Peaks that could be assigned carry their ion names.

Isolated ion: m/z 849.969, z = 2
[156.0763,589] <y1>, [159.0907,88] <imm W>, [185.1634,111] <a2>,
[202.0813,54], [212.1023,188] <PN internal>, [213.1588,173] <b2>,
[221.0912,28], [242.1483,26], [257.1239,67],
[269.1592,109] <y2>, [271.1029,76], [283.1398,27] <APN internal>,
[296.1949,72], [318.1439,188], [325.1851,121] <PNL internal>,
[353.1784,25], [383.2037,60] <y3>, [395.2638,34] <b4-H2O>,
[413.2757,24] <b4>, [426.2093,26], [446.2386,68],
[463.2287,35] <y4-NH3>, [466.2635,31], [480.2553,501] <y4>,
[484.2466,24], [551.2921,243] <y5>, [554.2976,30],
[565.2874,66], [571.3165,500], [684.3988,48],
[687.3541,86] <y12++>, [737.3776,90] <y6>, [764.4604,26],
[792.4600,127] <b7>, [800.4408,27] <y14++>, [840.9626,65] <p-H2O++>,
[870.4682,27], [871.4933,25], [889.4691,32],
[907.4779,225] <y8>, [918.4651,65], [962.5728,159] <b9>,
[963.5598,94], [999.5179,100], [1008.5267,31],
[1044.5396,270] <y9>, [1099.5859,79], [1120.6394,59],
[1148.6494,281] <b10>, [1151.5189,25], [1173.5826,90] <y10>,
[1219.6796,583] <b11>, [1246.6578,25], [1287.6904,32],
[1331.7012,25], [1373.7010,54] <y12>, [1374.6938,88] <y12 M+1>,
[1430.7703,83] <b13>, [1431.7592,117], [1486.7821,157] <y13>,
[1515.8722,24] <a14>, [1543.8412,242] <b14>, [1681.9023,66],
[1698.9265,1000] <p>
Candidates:
  VLLSLEHGLWAPNLH	almost certain
Mods: none; Chemical formula: C80H123N21O20; Share of listed intensity explained: 73%

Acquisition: Organism(s): Homo sapiens. The study develops a BioID proximity-labelling design for endogenous p53 in which a T2A-BirA* module is knocked into the TP53 locus and a base editor converts T2A cleavage into a p53-BirA* fusion, giving isogenic control and bait populations. Endogenous-design samples are compared with forced overexpression of p53-BirA* and parental controls by label-free quantification after doxorubicin treatment, in biological triplicate. Sample conditions: strain: HCT116; material: cells; treatment: doxorubicin and biotin; dose: doxorubicin 1 µM; biotin 50 µM; time: 24 h; medium: McCoy's 5A with dialyzed FBS; extract: streptavidin enrichment of biotinylated proteins. The proteins underwent trypsin digestion. Note that the instrument was Q Exactive. These are deconvoluted peaks, so an ion of higher charge, the precursor included, can appear at its 1+ m/z.